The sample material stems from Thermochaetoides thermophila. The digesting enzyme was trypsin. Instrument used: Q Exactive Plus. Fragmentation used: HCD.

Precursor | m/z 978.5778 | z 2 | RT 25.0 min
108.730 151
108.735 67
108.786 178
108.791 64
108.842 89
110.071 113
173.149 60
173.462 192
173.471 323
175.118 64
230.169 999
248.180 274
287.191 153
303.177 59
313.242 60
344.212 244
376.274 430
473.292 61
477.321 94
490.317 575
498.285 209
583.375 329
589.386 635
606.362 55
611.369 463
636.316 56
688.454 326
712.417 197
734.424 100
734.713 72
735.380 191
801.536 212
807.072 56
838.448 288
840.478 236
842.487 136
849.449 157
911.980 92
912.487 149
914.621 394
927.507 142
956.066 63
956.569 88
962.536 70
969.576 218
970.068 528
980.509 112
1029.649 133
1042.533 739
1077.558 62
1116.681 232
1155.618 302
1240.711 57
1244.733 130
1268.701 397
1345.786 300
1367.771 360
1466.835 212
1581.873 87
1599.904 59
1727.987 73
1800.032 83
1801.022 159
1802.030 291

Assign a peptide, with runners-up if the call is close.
{"[TMT6plex]-GGPGITQSDLLVVNK[TMT6plex]": "very high"}

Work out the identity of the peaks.
230.169 = whole tag, 287.191 = b1, 344.212 = b2, 376.274 = y1, 473.292 = y2-17, 490.317 = y2, 498.285 = b4, 583.375 = a5, 589.386 = y3, 611.369 = b5, 688.454 = y4, 712.417 = b6, 801.536 = y5, 840.478 = b7, 914.621 = y6, 927.507 = b8, 969.576 = parent-18^2+, 970.068 = parent-17^2+, 1029.649 = y7, 1042.533 = b9, 1116.681 = y8, 1155.618 = b10, 1240.711 = a11, 1244.733 = y9, 1268.701 = b11, 1345.786 = y10, 1367.771 = b12, 1466.835 = b13